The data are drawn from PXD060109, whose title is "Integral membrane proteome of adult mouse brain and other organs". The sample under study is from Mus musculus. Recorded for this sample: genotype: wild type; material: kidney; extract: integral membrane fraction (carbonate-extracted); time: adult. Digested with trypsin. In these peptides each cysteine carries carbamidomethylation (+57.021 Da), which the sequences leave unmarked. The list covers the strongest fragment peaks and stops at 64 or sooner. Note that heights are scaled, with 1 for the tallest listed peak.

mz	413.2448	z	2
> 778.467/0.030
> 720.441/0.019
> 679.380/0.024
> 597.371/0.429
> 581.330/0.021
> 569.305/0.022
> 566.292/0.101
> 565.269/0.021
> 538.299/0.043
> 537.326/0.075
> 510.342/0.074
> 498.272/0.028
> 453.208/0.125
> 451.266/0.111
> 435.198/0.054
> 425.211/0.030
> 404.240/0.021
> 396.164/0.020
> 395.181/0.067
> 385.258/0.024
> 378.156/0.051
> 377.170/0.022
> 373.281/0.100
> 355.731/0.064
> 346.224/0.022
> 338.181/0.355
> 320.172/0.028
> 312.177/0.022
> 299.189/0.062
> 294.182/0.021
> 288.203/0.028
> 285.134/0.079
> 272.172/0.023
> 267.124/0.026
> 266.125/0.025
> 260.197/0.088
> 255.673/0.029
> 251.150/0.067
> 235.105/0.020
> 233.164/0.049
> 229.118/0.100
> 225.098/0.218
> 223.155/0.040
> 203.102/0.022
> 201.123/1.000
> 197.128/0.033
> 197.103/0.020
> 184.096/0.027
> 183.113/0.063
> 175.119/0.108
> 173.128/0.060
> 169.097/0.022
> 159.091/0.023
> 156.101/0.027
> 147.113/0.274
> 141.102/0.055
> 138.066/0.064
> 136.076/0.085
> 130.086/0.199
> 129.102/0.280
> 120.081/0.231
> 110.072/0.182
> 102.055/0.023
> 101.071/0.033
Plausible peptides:
  DLSHILK [firm, 99%]
Modified residues: none; Chemical formula: C37H64N10O11; Calculated mass: 824.4756 Da; Error: -0.7 ppm; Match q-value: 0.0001; Source protein: Syntaxin-binding protein 2 (Stxbp2, Q64324); Position in protein: 325-331; Protein's organism: Mus musculus; Order not shown by the fragments: none
Labelled peaks: 110.072 = Imm-H | 129.102 = y1-H2O | 130.086 = y1-NH3 | 147.113 = y1 | 197.103 = internal-SH-CO | 201.123 = a2 | 223.155 = internal-HI-CO | 225.098 = internal-SH | 229.118 = b2 | 251.150 = internal-HI | 255.673 = y4++ | 260.197 = y2 | 299.189 = y5++ | 320.172 = internal-LSH-H2O | 338.181 = internal-LSH | 355.731 = y6++ | 373.281 = y3 | 404.240 = prec-H2O++ | 425.211 = a4 | 435.198 = b4-H2O | 451.266 = internal-LSHI | 453.208 = b4 | 510.342 = y4 | 538.299 = a5 | 566.292 = b5 | 597.371 = y5 | 679.380 = b6